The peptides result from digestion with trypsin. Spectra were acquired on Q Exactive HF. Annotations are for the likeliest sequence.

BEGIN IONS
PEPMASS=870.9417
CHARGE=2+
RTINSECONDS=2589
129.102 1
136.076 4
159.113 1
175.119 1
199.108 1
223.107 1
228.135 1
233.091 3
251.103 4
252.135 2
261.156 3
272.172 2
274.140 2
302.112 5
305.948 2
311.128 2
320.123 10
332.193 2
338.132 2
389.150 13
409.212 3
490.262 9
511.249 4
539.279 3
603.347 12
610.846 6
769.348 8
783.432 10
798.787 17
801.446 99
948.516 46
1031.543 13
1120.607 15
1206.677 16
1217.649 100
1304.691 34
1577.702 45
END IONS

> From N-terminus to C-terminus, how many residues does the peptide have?
Number of residues: 18.

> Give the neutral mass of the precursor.
Take the m/z, subtract 1.00728, multiply what remains by 2, and you get 1739.869 Da.

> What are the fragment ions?
261.156  y3 +GGK
332.193  y4 +A
490.262  y6 +GT
603.347  y7 +L
801.446  y9 +PT
948.516  y10 +F
1120.607  y12 +TA
1217.649  y13 +P
1304.691  y14 +S
251.103  b2 +YS
338.132  b3 +S
129.102  y1-H2O
783.432  y9-H2O
233.091  b2-H2O
320.123  b3-H2O
223.107  a2
199.108  int(PT)
274.140  int(SSV)
136.076  immonium Y

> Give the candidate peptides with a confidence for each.
YSSVSPTAFPTLGTAGGK 0.99

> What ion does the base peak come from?
That peak, m/z 1217.649, is y13: the last 13 residues (PTAFPTLGTAGGK), charge 1+.

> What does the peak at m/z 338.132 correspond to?
m/z 338.132: b3, the first 3 residues (YSS), charge 1+.

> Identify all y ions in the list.
y3, y4, y6, y7, y9, y10, y12, y13 and y14.